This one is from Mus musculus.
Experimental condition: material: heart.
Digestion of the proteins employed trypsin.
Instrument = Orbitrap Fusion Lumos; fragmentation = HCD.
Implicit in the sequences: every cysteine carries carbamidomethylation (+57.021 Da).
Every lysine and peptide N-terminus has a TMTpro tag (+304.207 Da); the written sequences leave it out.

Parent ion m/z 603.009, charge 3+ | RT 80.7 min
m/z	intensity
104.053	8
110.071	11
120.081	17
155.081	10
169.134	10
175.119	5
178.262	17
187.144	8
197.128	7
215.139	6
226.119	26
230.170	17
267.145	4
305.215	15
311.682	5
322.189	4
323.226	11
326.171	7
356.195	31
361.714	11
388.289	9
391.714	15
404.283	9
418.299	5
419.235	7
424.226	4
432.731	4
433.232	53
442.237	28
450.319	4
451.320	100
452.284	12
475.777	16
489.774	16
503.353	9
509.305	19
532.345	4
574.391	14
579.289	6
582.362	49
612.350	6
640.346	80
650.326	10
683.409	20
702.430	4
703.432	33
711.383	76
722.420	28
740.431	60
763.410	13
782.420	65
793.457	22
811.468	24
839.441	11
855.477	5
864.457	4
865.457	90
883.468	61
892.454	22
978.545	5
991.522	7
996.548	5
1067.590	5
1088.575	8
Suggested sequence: FGMAATLAGTMK [99%]
Theoretical neutral mass: 1806.0029 Da
Share of listed intensity explained: 63%
Bond coverage: 11 of 11
Species: Mus musculus
Observed mass: 1806.005 Da
Labelled peaks: M immonium 104.053; F immonium 120.081; internal-TL-CO 187.144; internal-TL-H2O 197.128; internal-TL 215.139; whole tag 305.215; y(4)-H2O++ 361.714; y(1)+ 451.320; b(1)+ 452.284; b(2)+ 509.305; y(2)+ 582.362; a(3)+ 612.350; b(3)+ 640.346; y(3)+ 683.409; b(4)+ 711.383; y(4)-H2O+ 722.420; y(4)+ 740.431; b(5)+ 782.420; y(5)-H2O+ 793.457; y(5)+ 811.468; a(6)+ 855.477; b(6)-H2O+ 865.457; b(6)+ 883.468; b(7)-H2O+ 978.545; b(7)+ 996.548; b(8)+ 1067.590